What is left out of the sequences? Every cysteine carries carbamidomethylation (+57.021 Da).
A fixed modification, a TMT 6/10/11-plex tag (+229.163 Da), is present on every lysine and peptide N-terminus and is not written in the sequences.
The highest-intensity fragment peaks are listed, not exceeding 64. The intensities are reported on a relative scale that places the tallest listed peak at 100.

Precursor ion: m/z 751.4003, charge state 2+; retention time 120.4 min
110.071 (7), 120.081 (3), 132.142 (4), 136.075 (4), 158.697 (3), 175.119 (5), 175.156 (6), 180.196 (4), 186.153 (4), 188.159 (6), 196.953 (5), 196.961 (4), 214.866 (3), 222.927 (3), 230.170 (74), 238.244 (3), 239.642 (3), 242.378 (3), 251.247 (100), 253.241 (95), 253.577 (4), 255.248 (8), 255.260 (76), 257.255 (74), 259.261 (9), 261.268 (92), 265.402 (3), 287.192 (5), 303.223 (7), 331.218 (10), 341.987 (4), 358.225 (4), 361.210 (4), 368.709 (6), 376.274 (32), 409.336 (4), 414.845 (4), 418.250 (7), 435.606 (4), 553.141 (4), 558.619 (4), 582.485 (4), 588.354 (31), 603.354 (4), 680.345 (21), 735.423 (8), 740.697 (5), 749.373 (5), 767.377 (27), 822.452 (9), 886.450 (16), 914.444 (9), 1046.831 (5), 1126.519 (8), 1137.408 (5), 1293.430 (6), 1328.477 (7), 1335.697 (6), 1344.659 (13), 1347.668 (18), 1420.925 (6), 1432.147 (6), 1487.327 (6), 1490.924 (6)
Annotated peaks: 376.27 = y1 | 588.35 = y3 | 735.42 = y4 | 822.45 = y5 | 331.22 = b1 | 418.25 = b2 | 680.35 = b4 | 767.38 = b5 | 914.44 = b6 | 1126.52 = b8 | 749.37 = b5-H2O | 303.22 = a1 | 886.45 = a6 | 120.08 = imm F | 230.17 = whole tag
Call: TSFDSFPDK (0.99)
Modifications: only the fixed ones; Calculated mass: 1500.7866 Da; Error: -0.4 ppm; Explained intensity: 29%; Backbone bonds with an ion: 6 of 8; Protein match: Alpha-1,4 glucan phosphorylase (MGAL_10B047227, A0A8B6CW94); Protein's organism: Mytilus galloprovincialis; Residues whose order the peaks leave open: F3-D4, P7-D8

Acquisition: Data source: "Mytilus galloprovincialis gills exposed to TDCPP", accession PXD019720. The sample was obtained from Mytilus galloprovincialis. Experimental condition: run type: fraction series; material: gills; mixed conditions: control, solvent control (acetone) and TDCPP 10 µg/L at 7 and 28 days; extract: high pH reversed-phase peptide fraction; fraction: fraction 5. Digestion was done with trypsin. The measurements were made on LTQ Orbitrap Elite.